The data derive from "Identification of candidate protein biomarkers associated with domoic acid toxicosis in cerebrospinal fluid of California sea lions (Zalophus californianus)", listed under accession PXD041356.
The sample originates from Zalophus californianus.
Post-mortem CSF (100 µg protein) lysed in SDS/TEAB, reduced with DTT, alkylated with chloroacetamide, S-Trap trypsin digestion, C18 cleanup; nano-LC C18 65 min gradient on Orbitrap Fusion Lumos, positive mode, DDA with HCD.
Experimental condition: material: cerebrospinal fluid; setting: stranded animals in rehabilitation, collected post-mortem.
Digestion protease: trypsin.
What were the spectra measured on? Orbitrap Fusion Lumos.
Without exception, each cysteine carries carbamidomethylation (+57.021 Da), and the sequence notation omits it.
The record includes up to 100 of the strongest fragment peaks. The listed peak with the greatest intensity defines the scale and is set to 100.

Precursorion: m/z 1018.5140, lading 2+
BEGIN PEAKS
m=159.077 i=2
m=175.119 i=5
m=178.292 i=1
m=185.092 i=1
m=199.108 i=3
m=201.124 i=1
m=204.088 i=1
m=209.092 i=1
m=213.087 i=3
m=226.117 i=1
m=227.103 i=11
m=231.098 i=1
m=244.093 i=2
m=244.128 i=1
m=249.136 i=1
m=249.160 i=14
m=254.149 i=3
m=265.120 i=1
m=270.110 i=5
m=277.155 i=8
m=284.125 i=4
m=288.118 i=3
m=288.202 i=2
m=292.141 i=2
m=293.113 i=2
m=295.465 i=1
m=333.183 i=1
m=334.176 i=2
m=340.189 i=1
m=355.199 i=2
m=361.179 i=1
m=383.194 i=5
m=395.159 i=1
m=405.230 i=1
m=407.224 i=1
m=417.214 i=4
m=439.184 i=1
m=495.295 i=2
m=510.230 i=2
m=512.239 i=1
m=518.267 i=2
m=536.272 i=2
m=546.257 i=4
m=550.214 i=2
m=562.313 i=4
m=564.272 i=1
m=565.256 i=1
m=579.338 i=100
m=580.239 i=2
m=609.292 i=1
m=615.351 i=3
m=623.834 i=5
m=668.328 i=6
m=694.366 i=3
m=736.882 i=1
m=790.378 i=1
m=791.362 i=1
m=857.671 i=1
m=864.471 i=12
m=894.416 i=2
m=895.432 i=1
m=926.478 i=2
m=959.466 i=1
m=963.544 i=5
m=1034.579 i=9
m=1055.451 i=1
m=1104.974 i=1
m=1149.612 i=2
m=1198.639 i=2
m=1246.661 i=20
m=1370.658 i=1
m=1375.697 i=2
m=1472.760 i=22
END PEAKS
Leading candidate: YLGTEPEPDAVGLDPGHIR
How sure: secure
Runners-up: nothing close
Modified residues: none
Elemental formula: C90H138N24O30
Explained intensity: 81%
Bond coverage: 13 of 18
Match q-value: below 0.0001
Organism: Zalophus californianus
Residues the ladder does not order: Y1-L2, T4-E5, G12-L13, P15-H17
Peak annotations:
ion	m/z
int GT	159.077
y1	175.119
int PD-28	185.092
int EP-28	199.108
int EP-18	209.092
int PD	213.087
int EP	227.103
int TE	231.098
a2	249.160
int DPG	270.110
b2	277.155
int PDA	284.125
int GTE	288.118
y2	288.202
int PGH	292.141
b3	334.176
int PDAV	383.194
int PGHI	405.230
b4-18	417.214
int PEPD	439.184
a5	536.272
b5-18	546.257
y5-17	562.313
b5	564.272
y5	579.338
int PEPDAV	609.292
y12^2+	623.834
y6	694.366
y14^2+	736.882
y8	864.471
y9	963.544
y10	1034.579
y11	1149.612
y12	1246.661
y13	1375.697
y14	1472.760